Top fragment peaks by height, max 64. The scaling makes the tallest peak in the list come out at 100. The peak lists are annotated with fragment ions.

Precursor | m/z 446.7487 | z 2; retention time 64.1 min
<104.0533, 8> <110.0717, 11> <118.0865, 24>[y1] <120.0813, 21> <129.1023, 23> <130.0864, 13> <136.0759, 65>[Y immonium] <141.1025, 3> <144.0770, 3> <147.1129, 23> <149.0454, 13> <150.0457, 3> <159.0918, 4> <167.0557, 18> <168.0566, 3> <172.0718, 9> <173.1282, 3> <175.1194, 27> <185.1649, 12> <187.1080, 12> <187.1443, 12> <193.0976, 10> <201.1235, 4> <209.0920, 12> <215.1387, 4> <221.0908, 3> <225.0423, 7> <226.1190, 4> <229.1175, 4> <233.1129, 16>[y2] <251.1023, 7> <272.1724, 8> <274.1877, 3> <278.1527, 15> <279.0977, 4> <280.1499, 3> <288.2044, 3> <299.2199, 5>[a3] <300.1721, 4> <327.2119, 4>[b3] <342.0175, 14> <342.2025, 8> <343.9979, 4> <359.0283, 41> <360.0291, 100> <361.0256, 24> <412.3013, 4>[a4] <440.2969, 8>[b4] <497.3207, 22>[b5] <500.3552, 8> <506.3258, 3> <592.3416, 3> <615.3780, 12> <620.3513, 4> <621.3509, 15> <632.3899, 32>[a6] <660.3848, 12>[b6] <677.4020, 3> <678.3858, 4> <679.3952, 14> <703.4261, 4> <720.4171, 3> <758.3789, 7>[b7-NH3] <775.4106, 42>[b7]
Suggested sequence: RGIIGYDV
P(correct): 0.98
Molecular formula: C40H65N11O12
Calculated monoisotopic mass: 891.4814 Da
Protein: ATP synthase F(0) complex subunit g, mitochondrial (ATP5MG, O75964)
Location: 96-103

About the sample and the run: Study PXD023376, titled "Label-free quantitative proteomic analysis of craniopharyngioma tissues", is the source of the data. Organism(s): Homo sapiens. Sample conditions: material: tumor tissue; clinical group: papillary craniopharyngioma. Peptides were produced with trypsin as the protease. Note that the data were acquired on Q Exactive Plus with HCD fragmentation.